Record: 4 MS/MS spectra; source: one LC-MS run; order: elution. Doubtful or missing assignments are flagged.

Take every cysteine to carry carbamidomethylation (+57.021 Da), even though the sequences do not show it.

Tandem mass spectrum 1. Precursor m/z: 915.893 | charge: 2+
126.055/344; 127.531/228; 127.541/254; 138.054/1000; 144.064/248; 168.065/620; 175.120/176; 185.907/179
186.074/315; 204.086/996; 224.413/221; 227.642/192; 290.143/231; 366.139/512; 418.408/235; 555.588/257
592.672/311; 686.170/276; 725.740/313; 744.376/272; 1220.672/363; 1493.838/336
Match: unidentified

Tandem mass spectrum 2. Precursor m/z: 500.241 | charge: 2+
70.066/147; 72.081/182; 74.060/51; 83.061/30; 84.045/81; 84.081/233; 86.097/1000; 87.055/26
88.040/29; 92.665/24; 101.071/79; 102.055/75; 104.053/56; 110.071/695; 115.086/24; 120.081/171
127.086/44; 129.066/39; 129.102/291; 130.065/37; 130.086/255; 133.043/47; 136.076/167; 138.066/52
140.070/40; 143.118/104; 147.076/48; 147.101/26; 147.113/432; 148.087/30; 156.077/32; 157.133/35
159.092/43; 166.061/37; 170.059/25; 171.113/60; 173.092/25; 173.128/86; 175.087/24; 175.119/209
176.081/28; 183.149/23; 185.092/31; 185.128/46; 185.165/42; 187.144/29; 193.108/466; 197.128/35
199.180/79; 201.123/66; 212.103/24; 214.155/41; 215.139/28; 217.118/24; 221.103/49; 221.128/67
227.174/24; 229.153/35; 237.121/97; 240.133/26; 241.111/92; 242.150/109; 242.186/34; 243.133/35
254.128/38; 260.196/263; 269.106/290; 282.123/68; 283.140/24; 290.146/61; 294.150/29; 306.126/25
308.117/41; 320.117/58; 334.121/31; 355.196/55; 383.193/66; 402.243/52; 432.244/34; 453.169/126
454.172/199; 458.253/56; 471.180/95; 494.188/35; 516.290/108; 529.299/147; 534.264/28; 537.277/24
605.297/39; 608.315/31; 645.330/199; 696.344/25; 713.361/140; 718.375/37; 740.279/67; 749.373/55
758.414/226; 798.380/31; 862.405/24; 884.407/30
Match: HMW(ox)PGDIK
Posterior probability: 0.80
Close rivals: HM(ox)WPGDIK 0.15
Annotation, taking the likeliest candidate: 70.066: imm(P) | 84.081: imm(K-NH3) | 86.097: imm(L/I) | 88.040: imm(D) | 104.053: imm(M) | 110.071: imm(H) | 129.102: y1-H2O | 130.086: y1-NH3 | 147.113: y1 | 159.092: imm(W) | 241.111: a2 | 242.186: y2-H2O | 260.196: y2 | 269.106: b2 | 306.126: int(MW(ox)-CO) | 334.121: int(MW(ox)) | 383.193: int(PGDI) | 432.244: y4 | 453.169: b3-H2O | 471.180: b3 | 529.299: y5 | 713.361: y6-H2O | 740.279: b6 | 862.405: y7

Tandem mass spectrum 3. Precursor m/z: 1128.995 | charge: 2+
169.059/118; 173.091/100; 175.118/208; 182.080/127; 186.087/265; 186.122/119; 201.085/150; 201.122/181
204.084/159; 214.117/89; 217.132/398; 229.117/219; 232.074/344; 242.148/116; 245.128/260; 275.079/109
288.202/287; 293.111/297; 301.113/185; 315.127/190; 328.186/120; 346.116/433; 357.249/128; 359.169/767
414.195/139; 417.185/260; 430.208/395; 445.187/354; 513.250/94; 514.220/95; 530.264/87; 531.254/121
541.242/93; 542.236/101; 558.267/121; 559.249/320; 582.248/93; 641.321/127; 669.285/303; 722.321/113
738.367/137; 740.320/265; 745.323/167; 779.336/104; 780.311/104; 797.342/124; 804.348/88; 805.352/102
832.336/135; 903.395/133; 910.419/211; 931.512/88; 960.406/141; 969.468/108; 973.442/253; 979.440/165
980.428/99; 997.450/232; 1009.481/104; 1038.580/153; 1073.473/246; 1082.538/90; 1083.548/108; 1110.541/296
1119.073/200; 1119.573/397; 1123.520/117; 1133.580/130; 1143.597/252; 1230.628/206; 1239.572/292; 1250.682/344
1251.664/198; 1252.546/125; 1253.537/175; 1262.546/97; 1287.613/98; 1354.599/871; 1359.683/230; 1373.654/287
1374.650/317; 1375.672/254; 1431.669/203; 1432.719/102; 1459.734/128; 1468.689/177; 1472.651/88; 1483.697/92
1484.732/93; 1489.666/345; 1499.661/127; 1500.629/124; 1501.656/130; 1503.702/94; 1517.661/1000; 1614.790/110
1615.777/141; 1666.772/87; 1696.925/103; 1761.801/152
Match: ACNVLQSSHLEDYPFNAEY
Posterior probability: 0.99
Close rivals: none
Modified residues: only the fixed ones; Elemental formula: C99H141N25O34S; Theoretical neutral mass: 2255.9793 Da; Organism: Homo sapiens; Order not shown by the fragments: A1-C2, Q6-H9, P14-E18
Annotation: 182.080: y1 | 232.074: b2 | 293.111: y2-H2O | 315.127: int(NAE) | 346.116: b3 | 359.169: int(PFN) | 430.208: int(PFNA) | 445.187: b4 | 541.242: b5-NH3 | 558.267: b5 | 559.249: int(PFNAE) | 669.285: b12-NH3 2+ | 740.320: y6 | 979.440: b9-H2O | 980.428: b9-NH3 | 997.450: b9 | 1082.538: a10 | 1083.548: a10 isotope | 1110.541: b10 | 1239.572: b11 | 1354.599: b12 | 1489.666: a13 | 1499.661: b13-H2O | 1500.629: b13-NH3 | 1517.661: b13

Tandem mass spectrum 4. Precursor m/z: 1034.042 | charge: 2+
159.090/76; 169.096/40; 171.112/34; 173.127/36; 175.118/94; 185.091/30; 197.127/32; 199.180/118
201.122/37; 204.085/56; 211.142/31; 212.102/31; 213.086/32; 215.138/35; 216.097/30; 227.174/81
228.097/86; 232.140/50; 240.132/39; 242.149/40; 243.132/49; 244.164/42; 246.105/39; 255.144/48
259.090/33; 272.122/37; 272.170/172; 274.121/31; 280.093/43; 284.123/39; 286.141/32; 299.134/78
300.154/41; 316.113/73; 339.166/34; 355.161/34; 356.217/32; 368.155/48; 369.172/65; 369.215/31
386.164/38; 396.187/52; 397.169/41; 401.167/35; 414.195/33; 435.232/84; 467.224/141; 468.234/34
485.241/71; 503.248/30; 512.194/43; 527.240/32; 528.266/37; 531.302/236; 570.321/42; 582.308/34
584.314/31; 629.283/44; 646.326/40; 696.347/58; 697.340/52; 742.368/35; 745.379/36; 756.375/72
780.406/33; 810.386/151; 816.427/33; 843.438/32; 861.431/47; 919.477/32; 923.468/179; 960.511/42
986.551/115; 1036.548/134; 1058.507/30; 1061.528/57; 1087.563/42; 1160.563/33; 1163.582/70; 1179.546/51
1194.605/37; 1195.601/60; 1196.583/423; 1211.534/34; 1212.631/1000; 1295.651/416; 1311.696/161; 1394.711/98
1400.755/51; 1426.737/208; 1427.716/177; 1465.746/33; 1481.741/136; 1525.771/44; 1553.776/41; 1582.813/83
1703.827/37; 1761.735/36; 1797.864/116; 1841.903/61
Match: LIEEGVDVPEGLAVDWIGR
Posterior probability: 0.99
Close rivals: none
Modified residues: none; Elemental formula: C93H147N23O30; Theoretical neutral mass: 2066.0684 Da; Organism: Homo sapiens; Order not shown by the fragments: G5-V6, P9-L12, A13-V14, W16-I17
Annotation: 159.090: imm(W) | 175.118: y1 | 199.180: a2 | 227.174: b2 | 232.140: y2 | 242.149: int(GLA) | 272.122: int(GVD) | 284.123: int(PEG) | 300.154: int(EGL) | 316.113: int(EEG) | 356.217: b3 | 401.167: int(EGVD) | 531.302: y4 | 646.326: y5 | 756.375: b7 | 816.427: y7 | 1195.601: y11-NH3 | 1212.631: y11 | 1311.696: y12 | 1426.737: y13 | 1582.813: y15

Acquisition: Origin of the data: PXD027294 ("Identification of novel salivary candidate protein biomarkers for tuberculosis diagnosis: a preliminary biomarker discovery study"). Derived from Homo sapiens. The sample: material: saliva. Protease for the digest: trypsin. Measured on Q Exactive (HCD).